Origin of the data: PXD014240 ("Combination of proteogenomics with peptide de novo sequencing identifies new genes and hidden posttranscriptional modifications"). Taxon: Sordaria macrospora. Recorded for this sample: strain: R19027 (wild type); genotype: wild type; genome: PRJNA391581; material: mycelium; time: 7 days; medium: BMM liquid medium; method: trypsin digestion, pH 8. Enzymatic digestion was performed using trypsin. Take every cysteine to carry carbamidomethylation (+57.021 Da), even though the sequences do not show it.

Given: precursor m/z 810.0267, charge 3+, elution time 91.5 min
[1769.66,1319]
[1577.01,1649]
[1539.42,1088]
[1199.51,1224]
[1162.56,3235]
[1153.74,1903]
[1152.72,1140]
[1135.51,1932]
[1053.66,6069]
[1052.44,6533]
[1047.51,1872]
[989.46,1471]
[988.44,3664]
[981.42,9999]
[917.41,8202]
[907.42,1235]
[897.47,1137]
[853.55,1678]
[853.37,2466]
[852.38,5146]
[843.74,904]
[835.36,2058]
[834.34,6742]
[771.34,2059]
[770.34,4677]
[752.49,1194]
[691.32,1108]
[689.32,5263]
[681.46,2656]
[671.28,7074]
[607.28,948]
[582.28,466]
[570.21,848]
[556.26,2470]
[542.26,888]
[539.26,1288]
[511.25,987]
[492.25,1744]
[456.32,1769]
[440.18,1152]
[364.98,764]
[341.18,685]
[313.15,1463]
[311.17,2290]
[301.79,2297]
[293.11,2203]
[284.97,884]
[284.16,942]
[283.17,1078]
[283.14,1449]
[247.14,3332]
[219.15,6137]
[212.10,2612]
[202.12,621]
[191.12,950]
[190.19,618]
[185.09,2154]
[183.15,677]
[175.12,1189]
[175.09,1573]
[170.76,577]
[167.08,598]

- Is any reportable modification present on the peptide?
  Yes, it carries oxidation on M18.

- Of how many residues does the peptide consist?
  The peptide is 20 residues long.

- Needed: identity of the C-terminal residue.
  Residue: arginine (R).

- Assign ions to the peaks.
  175.12,y1+
556.26,y4+
671.28,y5+
834.34,y6+
981.42,y7+
1052.44,y8+
1199.51,y9+
247.14,b2+
539.26,b4+
917.41,b8+
607.28,y5-CH4SO+
770.34,y6-CH4SO+
219.15,a2+
313.15,int(PSQ)
440.18,int(YEF)

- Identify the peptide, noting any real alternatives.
  FVYEFGSSPSQFAFYDFM(ox)SR
Assignment confidence: confident

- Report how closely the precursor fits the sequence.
  +2.7 ppm, based on a calculated m/z of 810.0245.